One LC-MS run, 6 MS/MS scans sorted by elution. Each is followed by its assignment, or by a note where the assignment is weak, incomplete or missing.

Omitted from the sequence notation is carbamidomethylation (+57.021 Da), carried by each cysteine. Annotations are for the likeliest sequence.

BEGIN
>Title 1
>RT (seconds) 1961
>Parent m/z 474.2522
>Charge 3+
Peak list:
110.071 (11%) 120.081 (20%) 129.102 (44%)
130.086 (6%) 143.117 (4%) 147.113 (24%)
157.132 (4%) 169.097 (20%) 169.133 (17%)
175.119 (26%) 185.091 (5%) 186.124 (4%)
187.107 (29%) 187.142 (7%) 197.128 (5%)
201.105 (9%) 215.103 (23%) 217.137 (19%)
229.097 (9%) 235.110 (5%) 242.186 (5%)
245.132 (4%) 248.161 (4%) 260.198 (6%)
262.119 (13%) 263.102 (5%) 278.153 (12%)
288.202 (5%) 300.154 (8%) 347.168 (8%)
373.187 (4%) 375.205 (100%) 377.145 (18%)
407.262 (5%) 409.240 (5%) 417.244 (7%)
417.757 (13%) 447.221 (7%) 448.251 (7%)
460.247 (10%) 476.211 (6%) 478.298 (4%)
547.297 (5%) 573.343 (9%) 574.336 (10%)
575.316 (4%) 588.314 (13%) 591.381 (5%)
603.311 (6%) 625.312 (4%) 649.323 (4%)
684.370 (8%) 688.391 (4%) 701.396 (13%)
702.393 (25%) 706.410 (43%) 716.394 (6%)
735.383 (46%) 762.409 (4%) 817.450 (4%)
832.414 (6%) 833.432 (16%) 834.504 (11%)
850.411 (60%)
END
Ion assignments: y1 +K (147.113), b6 (625.312), y1-H2O (129.102), y1-NH3 (130.086), Imm-H (110.071)
Rank 1: PPSLTELHLDGNK, probability 0.25 or SMSLGDLKGLNGTK, probability 0.05
Observed mass: 1419.735 Da

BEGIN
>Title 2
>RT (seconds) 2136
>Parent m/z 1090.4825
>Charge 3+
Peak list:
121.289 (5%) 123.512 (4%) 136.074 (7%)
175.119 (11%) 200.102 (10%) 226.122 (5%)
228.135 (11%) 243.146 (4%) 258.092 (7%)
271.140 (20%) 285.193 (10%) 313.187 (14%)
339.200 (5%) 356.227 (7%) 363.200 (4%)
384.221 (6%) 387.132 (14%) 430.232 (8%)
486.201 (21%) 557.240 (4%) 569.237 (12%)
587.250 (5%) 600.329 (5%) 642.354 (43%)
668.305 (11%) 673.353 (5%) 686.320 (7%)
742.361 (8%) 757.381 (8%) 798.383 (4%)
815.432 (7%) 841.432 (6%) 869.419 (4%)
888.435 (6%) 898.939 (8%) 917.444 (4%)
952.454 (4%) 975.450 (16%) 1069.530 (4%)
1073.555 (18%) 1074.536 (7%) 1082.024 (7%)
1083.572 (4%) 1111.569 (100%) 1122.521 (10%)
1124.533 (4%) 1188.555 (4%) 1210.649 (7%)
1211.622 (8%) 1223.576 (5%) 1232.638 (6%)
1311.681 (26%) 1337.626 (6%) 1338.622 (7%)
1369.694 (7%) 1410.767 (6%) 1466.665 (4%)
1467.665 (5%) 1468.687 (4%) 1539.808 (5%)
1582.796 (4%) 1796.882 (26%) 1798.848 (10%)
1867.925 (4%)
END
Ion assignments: y1 +R (175.119), y5 (642.354), y6 +D (757.381), y7 +M (888.435), y8 +S (975.450), y9 +F (1122.521), y10 +T (1223.576), y11 +N (1337.626), y12 +E (1466.665), b3 +AGV (228.135), b11 (1188.555), Imm-Y (136.074), y11 13C (1338.622), y12 13C (1467.665)
Rank 1: AGVYPEKDQAENEDGAQENTFSMDPQLER picked at isotope +1, probability 0.80 or AGVYPEKDQAEN(deam)EDGAQENTFSMDPQLER, probability 0.05
Observed mass: 3268.426 Da (M+1 peak)

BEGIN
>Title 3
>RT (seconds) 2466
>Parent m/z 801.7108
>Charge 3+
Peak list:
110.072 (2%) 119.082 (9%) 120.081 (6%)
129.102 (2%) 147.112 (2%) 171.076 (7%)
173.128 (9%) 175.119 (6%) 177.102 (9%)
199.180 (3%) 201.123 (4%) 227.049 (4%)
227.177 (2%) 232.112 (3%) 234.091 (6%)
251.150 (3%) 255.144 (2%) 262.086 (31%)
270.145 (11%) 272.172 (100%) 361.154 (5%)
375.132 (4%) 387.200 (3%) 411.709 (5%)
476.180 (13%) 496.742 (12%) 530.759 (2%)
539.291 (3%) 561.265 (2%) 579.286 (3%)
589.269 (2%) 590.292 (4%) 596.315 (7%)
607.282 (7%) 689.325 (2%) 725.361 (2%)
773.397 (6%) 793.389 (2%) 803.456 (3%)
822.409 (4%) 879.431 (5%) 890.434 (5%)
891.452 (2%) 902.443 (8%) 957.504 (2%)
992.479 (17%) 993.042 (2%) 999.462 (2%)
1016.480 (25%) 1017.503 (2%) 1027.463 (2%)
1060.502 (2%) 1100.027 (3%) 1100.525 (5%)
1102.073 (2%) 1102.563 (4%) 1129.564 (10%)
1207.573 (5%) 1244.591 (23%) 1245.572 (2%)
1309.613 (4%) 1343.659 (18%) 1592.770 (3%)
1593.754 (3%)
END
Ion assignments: y1 +R (175.119), y2 +P (272.172), y5 +PP(ox)G (539.291), y6 +G (596.315), y7 +E (725.361), y8 +P (822.409), y8++ (411.709), y9 +G (879.431), y10 +P(ox) (992.479), y10++ (496.742), y13 +P(ox)GF (1309.613), y16 +P(ox)GL (1592.770), y22++ (1100.027), b12 (1207.573), y2-NH3 (255.144), y6-NH3 (579.286), a2 (177.102), int P(ox)G (171.076), int P(ox)GLEGH (607.282), Imm-H (110.072), Imm-F (120.081), y22++ 13C (1100.525)
Rank 1: GFP(ox)GLEGHP(ox)GLP(ox)GFP(ox)GPEGPP(ox)GPR, probability 0.70
Observed mass: 2402.111 Da

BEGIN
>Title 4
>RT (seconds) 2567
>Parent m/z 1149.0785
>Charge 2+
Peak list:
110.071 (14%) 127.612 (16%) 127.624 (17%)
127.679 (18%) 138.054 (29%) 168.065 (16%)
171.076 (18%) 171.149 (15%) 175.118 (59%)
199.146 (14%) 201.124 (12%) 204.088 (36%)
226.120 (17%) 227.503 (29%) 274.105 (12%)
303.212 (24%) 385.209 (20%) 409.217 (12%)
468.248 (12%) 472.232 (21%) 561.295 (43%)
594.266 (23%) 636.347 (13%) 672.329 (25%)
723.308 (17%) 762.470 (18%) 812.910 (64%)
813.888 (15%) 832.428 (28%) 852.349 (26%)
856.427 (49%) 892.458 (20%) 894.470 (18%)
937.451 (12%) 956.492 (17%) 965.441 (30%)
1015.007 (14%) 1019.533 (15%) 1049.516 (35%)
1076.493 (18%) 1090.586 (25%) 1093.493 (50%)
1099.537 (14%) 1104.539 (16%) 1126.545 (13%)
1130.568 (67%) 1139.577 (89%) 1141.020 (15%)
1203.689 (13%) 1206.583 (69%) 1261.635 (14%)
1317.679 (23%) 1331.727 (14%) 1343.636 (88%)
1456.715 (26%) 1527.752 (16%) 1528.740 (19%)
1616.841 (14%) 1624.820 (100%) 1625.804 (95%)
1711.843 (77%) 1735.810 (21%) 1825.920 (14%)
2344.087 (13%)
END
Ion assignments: y1 +R (175.118), y5 (594.266), y6 +E (723.308), y7 +E (852.349), y8 +L (965.441), y9 +Q (1093.493), y10 +L (1206.583), y11 +H (1343.636), y11++ (672.329), y12 +L (1456.715), y13 +A (1527.752), y14 +P (1624.820), y14++ (812.910), y15 +S (1711.843), y15++ (856.427), y17++ +SI (956.492), y19++ +GE (1049.516), b2 +VV (199.146), b4 +GE (385.209), b5 +S (472.232), b11 (1090.586), b12 +L (1203.689), b13 +Q (1331.727), a2 (171.149), p-H2O++ (1139.577), int SI (201.124), int GES (274.105), Imm-H (110.071)
Rank 1: VVGESISPALHLQLEETTGCR picked at isotope +1, probability 0.99
Theoretical neutral mass: 2295.1529 Da; Observed mass: 2296.142 Da (M+1 peak)

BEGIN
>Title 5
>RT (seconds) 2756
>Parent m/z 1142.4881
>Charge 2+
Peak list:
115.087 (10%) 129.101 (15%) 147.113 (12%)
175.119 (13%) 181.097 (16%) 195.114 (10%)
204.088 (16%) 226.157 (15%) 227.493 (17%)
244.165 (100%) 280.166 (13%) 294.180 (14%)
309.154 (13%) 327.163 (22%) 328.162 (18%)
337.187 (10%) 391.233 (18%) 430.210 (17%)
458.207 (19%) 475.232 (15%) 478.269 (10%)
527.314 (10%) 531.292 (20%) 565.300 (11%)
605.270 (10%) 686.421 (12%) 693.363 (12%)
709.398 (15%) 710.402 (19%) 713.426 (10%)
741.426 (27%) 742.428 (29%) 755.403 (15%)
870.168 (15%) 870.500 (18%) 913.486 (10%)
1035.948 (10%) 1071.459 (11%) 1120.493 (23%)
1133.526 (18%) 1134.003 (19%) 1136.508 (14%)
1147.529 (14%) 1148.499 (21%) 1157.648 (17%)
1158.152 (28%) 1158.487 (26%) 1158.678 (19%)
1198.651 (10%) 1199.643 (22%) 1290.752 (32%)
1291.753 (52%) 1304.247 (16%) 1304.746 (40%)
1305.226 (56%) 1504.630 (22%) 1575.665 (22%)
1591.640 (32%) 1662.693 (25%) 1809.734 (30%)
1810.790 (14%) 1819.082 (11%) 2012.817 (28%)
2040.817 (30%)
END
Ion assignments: y1 +K (147.113), y2 +P (244.165), y3 +F (391.233), y4 +S (478.269), y5 +S (565.300), y6 +Q (693.363), y10 (1158.487), y13 +SCV (1504.630), y14 +A (1575.665), y15 +S (1662.693), y16 +F (1809.734), y18++ +NF (1035.948), y19++ +A (1071.459), b4 (328.162), b5 +F (475.232), b15 (1591.640), b19 (2040.817), y1-H2O (129.101), y2-H2O (226.157), b5-NH3 (458.207), b6-NH3 (605.270), a2 (115.087)
Rank 1: AAANFFSASCVPCADQSSFPK plus a sodium ion in place of a proton (+21.982 Da), site not determined, probability 0.90
Observed mass: 2282.962 Da

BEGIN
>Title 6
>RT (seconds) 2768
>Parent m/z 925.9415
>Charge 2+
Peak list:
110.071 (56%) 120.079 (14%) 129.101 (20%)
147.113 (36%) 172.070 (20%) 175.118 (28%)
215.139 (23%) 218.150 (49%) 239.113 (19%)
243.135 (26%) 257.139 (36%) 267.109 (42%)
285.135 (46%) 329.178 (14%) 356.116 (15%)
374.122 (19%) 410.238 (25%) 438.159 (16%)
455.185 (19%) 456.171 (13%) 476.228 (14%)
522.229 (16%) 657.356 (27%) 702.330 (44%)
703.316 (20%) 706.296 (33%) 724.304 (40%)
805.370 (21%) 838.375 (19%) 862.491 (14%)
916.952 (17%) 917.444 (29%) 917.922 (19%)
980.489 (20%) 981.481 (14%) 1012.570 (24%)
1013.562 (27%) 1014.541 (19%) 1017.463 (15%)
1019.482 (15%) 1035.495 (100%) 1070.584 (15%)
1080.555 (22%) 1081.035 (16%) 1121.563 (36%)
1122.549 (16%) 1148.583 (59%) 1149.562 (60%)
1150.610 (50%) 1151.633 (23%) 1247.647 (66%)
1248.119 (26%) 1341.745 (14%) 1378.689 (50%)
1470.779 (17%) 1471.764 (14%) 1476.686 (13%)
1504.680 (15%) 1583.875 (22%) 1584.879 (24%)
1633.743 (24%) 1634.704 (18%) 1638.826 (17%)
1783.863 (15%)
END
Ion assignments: y1 +K (147.113), y2 +A (218.150), y4 +EE (476.228), y6 +PE(na) (724.304), y9 +PTI (1035.495), y10 +L (1148.583), y11 +V (1247.647), y12 +M (1378.689), b2 +NG (172.070), b7 (703.316), b14 (1504.680), b15 +E (1633.743), y1-H2O (129.101), y3-H2O (329.178), y6-H2O (706.296), b4-H2O (356.116), b5-H2O (455.185), b5-NH3 (456.171), p-H2O++ (916.952), p-NH3++ (917.444)
Rank 1: NGDSVMVLPTIPEEEAK + a sodium ion in place of a proton (+21.982 Da) (site open), probability 0.90
Observed mass: 1849.868 Da

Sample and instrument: Material from Bos taurus was analysed. Rumen epithelium ground in liquid nitrogen, lysed in urea buffer, reduced, alkylated, acetone precipitated, trypsin digested and C18 desalted. Label-free nanoLC-MS/MS on a C18 column with a Q Exactive HF, data-dependent top-40 HCD. The sample: strain: Holstein; material: rumen epithelium. Proteolysis was carried out with trypsin. Instrument: Q Exactive HF, HCD.